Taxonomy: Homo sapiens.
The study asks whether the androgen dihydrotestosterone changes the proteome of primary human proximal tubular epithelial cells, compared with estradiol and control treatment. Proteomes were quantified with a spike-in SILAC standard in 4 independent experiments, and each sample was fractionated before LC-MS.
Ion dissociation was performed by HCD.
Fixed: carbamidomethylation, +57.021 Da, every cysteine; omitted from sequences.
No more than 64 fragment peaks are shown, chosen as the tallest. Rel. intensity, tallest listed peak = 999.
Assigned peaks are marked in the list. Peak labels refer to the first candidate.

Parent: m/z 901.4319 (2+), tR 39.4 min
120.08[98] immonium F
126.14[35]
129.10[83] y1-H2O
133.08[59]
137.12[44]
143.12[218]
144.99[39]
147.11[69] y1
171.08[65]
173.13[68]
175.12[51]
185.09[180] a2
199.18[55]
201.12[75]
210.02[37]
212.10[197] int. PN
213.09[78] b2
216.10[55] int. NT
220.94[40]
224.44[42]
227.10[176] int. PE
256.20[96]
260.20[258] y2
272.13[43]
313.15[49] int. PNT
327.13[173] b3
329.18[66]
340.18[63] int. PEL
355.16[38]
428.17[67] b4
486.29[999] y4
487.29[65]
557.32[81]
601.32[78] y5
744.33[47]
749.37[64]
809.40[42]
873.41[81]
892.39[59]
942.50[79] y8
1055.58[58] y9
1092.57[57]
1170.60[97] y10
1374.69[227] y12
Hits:
1) DPNTGFDLNNLDPELK - near certain, 99%
Chemical formula: C78H120N20O29 | Precursor error: -2.1 ppm | Bonds covered: 10 of 15 | Measured neutral mass: 1800.849 Da